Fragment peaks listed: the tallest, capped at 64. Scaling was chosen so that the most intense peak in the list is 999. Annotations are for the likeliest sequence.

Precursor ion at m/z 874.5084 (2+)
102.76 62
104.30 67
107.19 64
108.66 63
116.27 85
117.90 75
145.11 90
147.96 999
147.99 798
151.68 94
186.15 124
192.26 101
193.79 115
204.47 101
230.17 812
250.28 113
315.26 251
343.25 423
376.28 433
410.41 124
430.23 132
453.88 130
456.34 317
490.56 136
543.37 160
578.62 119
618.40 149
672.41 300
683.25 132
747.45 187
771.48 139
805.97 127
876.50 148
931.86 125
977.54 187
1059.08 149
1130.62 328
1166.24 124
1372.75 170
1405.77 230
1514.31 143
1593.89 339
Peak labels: y1+ +K(+229.16) 376.28, y3+ +LE 618.40, y4+ +E 747.45, y5+ +E 876.50, y6+ +T 977.54, y10+ 1405.77, b1+ +(+229.16)-L 343.25, b2+ +L 456.34, b3+ +S 543.37, b4+ +E 672.41, b5+ +V 771.48, b8+ +TEE 1130.62, b10+ +LE 1372.75, y5-NH3++ 430.23, a1+ 315.26, cleaved tag 230.17
Interpretation: (+229.16)-LLSEVTEELEK(+229.16) - 99%
Molecular formula: C72[13C]8H136N14[15N]2O26
Neutral mass: 1747.002 Da
Order not fixed by the main ion series: L9-E10

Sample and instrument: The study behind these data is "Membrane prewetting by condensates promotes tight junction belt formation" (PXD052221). The biological source of the sample is Canis lupus familiaris. Time-resolved APEX2 proximity proteomics of ZO-1 in MDCK-II cells after a calcium switch, to follow how tight junction composition changes during belt assembly. Samples are compared with the calcium-depleted state (time zero) using TMT10plex labelling. Conditions of this sample: strain: MDCK-II. The digest was prepared with trypsin. Tandem mass spectra were obtained on Orbitrap Fusion Lumos.